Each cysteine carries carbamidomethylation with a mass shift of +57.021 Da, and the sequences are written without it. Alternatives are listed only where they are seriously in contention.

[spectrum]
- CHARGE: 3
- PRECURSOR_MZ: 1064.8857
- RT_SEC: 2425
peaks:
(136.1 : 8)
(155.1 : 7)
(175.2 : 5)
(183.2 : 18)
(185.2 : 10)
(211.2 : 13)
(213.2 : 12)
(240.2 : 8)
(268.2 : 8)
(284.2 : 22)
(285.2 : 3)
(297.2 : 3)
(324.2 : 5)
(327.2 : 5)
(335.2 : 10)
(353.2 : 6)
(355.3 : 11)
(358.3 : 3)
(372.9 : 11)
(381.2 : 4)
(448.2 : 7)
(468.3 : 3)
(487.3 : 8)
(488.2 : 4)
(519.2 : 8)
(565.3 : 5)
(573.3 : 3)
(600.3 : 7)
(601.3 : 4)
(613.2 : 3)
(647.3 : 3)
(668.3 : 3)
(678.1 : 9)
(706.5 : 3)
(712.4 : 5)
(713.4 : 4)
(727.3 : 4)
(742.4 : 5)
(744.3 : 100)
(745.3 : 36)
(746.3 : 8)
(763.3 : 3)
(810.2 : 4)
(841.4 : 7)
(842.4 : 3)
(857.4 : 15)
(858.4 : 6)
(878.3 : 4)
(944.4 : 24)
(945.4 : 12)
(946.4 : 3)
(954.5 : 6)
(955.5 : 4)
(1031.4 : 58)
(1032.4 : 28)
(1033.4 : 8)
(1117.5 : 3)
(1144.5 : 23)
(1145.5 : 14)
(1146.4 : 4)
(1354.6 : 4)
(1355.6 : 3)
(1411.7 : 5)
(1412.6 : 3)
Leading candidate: LVAAPLFELYDNSQGYGPIISSLPQALCR
Posterior probability: 99%
Molecular formula: C145H226N36O43S
Precursor mass error: +0.9 ppm
Backbone bonds with an ion: 20 of 28
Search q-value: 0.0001
Taxon: Drosophila melanogaster
Precursor neutral mass: 3191.635 Da
Residues the ladder does not order: L1-V2, P5-L6, D11-Y16, P18-I19
What each peak is:
- 744.3: y6
- 1031.4: y9
- 745.3: y6 isotope
- 1032.4: y9 isotope
- 944.4: y8
- 1144.5: y10
- 284.2: b3
- 857.4: y7
- 1145.5: y10 isotope
- 213.2: b2
- 945.4: y8 isotope
- 355.3: b4
- 372.9: y6²⁺
- 185.2: a2
- 335.2: y2
- 678.1: y12²⁺
- 136.1: imm. Y
- 519.2: y4
- 841.4: b8
- 448.2: y3
- 858.4: y7 isotope
- 954.5: b9
- 712.4: b7
- 565.3: b6
- 175.2: y1
- 1411.7: y13
- 324.2: y5²⁺
- 727.3: y6-NH3
- 1354.6: y12
- 955.5: b9 isotope
- 1117.5: b10
- 647.3: y5
- 842.4: b8 isotope
- 706.5: y13²⁺
- 1355.6: y12 isotope
- 1412.6: y13 isotope

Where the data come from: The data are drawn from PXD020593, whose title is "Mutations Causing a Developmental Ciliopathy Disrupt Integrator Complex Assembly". Species listed for the study: Drosophila melanogaster and Homo sapiens. The sample: strain: S2. Enzyme: trypsin. Instrument = Orbitrap Fusion. MS2 resolution: low (0.5 m/z tolerance).